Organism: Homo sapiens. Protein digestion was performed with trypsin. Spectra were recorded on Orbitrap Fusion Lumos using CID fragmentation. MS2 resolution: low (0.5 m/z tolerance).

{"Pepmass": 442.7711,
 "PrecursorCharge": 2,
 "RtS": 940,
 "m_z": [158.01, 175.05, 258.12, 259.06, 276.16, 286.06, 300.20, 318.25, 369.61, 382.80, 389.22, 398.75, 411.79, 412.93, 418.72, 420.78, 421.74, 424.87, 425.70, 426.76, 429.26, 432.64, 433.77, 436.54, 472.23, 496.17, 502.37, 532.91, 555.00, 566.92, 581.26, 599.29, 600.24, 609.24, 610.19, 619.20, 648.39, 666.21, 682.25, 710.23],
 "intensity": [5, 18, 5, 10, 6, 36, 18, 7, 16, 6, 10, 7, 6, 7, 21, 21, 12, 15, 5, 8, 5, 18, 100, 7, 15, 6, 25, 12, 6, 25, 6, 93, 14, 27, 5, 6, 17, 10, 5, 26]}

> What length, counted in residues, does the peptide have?
7 amino acid residues.

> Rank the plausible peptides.
[Acetyl]-SRPLITR (confidence 99%)

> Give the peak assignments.
175.05 = y1+, 276.16 = y2+, 389.22 = y3+, 502.37 = y4+, 599.29 = y5+, 300.20 = y5++, 286.06 = b2+, 496.17 = b4+, 609.24 = b5+, 710.23 = b6+, 158.01 = y1-NH3+, 259.06 = y2-NH3+, 682.25 = a6+, 433.77 = precursor-H2O++, 600.24 = y5+ iso1, 610.19 = b5+ iso1